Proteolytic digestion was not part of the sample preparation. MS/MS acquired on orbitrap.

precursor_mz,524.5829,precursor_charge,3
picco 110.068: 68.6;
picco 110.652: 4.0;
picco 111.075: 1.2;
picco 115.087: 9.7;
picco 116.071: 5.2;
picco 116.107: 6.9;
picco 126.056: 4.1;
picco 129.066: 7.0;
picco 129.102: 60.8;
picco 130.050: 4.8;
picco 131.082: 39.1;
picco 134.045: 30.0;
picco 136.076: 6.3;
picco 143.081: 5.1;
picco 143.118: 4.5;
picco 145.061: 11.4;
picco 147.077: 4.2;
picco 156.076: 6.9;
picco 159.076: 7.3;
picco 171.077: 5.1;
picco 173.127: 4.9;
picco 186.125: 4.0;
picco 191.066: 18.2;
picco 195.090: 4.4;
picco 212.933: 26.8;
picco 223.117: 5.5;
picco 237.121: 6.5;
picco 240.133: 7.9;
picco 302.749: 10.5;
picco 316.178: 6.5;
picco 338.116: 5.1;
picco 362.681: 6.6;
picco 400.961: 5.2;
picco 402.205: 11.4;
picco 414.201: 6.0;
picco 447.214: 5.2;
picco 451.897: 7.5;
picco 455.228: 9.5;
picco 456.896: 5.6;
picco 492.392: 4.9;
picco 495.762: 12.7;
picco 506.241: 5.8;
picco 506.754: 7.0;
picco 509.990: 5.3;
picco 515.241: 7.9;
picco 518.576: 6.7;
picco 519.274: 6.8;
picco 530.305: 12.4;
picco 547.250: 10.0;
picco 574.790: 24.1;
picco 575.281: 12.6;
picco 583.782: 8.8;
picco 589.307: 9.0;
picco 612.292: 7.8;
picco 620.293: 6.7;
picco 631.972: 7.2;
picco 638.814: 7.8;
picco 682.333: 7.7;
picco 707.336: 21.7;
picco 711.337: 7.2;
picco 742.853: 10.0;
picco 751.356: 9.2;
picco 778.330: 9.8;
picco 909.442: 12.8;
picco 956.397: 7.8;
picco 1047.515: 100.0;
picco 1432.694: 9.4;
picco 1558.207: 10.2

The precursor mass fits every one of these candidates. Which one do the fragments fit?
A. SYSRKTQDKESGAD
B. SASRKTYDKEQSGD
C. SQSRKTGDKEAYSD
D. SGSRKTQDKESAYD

Option B. Ion matches (b and y): 2 for A, 12 for B, 2 for C and 3 for D.

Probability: 99%
Annotation:
m/z 131.082: a2
m/z 134.045: y1
m/z 574.790: b10-H2O 2+
m/z 707.336: y12 2+
m/z 191.066: y2
m/z 909.442: b8
m/z 575.281: b10-NH3 2+
m/z 530.305: b5
m/z 402.205: b4
m/z 742.853: y13 2+
m/z 778.330: y7
m/z 455.228: b8 2+
m/z 638.814: b11-H2O 2+
m/z 682.333: b12-H2O 2+
m/z 159.076: b2
m/z 711.337: b13-NH3 2+
m/z 519.274: b9 2+
m/z 518.576: p-H2O 3+
m/z 316.178: b6 2+
m/z 136.076: imm. Y